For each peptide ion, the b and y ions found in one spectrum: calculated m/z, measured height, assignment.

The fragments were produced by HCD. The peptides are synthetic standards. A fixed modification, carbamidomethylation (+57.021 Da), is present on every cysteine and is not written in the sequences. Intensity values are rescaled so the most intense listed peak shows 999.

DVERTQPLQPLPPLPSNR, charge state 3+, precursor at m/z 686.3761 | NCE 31
175.119: 106 y1
215.103: 23 b2
237.127: 16 y4^2+
342.195: 59 y6^2+
365.180: 70 b6^2+
390.722: 609 y7^2+
413.706: 135 b7^2+
447.264: 11 y8^2+
470.248: 80 b8^2+
473.247: 143 y4
534.278: 126 b9^2+
582.804: 84 b10^2+
586.331: 37 y5
601.294: 29 b5
683.383: 212 y6
729.353: 397 b6
780.436: 999 y7
826.405: 36 b7
893.520: 19 y8
939.489: 170 b8
990.573: 312 y9
1067.548: 434 b9
1118.632: 22 y10
1277.685: 118 b11

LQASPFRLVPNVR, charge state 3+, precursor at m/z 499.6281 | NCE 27
175.119: 9 y1
242.150: 126 b2
313.187: 19 b3
388.230: 1 y3
400.219: 2 b4
400.724: 1 b7^2+
427.272: 1 y7^2+
457.266: 9 b8^2+
485.283: 70 y4
500.806: 1 y8^2+
506.801: 4 b9^2+
549.333: 53 y9^2+
584.352: 6 y5
592.849: 124 y10^2+
628.367: 999 y11^2+
692.396: 232 y12^2+
697.436: 5 y6
913.525: 5 b8
1012.594: 2 b9

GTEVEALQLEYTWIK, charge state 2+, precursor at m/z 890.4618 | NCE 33
147.113: 338 y1
159.076: 343 b2
260.197: 383 y2
288.119: 999 b3
387.187: 338 b4
446.276: 647 y3
516.230: 185 b5
547.324: 708 y4
587.267: 291 b6
700.351: 177 b7
710.387: 632 y5
828.410: 55 b8
839.430: 653 y6
941.494: 78 b9
952.514: 827 y7
1070.536: 40 b10
1080.572: 832 y8
1193.656: 741 y9
1264.694: 723 y10
1393.736: 632 y11
1492.805: 119 y12

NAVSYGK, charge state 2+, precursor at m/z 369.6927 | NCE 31
147.113: 175 y1
186.087: 207 b2
204.134: 659 y2
277.153: 28 y5^2+
285.156: 66 b3
367.198: 431 y3
454.230: 999 y4
553.298: 436 y5
624.335: 210 y6

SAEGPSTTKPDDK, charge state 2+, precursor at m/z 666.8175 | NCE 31
147.113: 179 y1
159.076: 743 b2
262.140: 741 y2
288.119: 158 b3
345.140: 119 b4
377.167: 66 y3
446.225: 26 y8^2+
474.219: 898 y4
494.751: 493 y9^2+
523.262: 999 y10^2+
529.225: 27 b6
587.783: 587 y11^2+
602.314: 188 y5
623.302: 150 y12^2+
630.273: 21 b7
703.362: 237 y6
731.321: 24 b8
804.410: 239 y7
859.416: 43 b9
891.442: 263 y8
988.495: 612 y9
1045.516: 651 y10
1071.495: 248 b11
1174.559: 192 y11
1186.522: 60 b12

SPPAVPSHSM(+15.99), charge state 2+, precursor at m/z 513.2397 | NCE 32
166.053: 20 y1
185.092: 465 b2
253.085: 57 y2
282.145: 72 b3
287.618: 3 y5^2+
337.152: 4 y6^2+
353.182: 110 b4
387.201: 23 b8^2+
390.144: 99 y3
421.197: 220 y8^2+
430.717: 2 b9^2+
452.250: 84 b5
469.724: 408 y9^2+
477.176: 31 y4
549.303: 5 b6
574.229: 938 y5
673.297: 166 y6
744.334: 131 y7
773.394: 7 b8
841.387: 999 y8
860.426: 2 b9
938.440: 3 y9

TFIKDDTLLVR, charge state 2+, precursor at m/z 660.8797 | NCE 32
175.119: 192 y1
249.123: 999 b2
274.187: 47 y2
362.207: 63 b3
387.271: 63 y3
480.280: 516 y8^2+
490.302: 8 b4
500.355: 50 y4
536.822: 318 y9^2+
601.403: 305 y5
605.329: 34 b5
610.356: 119 y10^2+
716.430: 297 y6
720.356: 24 b6
821.404: 8 b7
831.457: 910 y7
934.488: 16 b8
959.552: 812 y8
1047.572: 12 b9
1072.636: 366 y9
1146.641: 6 b10
1219.704: 8 y10